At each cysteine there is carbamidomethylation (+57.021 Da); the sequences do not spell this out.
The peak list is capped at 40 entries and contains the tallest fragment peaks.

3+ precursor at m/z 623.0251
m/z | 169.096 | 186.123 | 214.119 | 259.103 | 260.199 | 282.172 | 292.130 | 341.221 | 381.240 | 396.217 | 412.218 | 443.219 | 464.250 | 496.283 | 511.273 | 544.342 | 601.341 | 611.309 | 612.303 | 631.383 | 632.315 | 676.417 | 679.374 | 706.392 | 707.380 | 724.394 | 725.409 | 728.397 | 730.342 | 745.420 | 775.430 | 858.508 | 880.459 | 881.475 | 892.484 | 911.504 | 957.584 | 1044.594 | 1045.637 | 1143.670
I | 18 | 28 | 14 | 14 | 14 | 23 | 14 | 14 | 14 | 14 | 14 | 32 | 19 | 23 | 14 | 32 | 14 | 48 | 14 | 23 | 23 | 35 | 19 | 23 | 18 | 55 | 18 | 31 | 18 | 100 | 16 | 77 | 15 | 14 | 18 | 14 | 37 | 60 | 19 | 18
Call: NVQTPAIVSVLNSGNILK
ID confidence: confident, 99%
Next best: nothing close
Modified residues: none
Calculated monoisotopic mass: 1866.0575 Da
Precursor error: -2.1 ppm
Backbone bonds with an ion: 11 of 17
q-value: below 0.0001
Neutral mass: 1866.053 Da
Assignments: internal PA = 169.096, a2 = 186.123, b2 = 214.119, internal NSG = 259.103, y2 = 260.199, b4 = 443.219, y5 = 544.342, b6 = 611.309, y6 = 631.383, b7-H2O = 706.392, b7-NH3 = 707.380, b7 = 724.394, y7-NH3 = 728.397, y7 = 745.420, y8 = 858.508, b9-H2O = 892.484, y9 = 957.584, y10 = 1044.594, y11 = 1143.670

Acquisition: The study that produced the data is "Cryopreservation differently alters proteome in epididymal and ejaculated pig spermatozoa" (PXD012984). Material from Sus scrofa domesticus was analysed. The study compares the proteome of fresh and frozen-thawed boar spermatozoa taken from the cauda epididymis and from the ejaculate of the same boars, which differ in how well they survive freezing. Four sperm sources (fresh and frozen-thawed, epididymal and ejaculated) were quantified by SWATH with three technical replicates each. Conditions of this sample: material: spermatozoa. Proteins were subjected to digestion with trypsin. Run on TripleTOF 5600.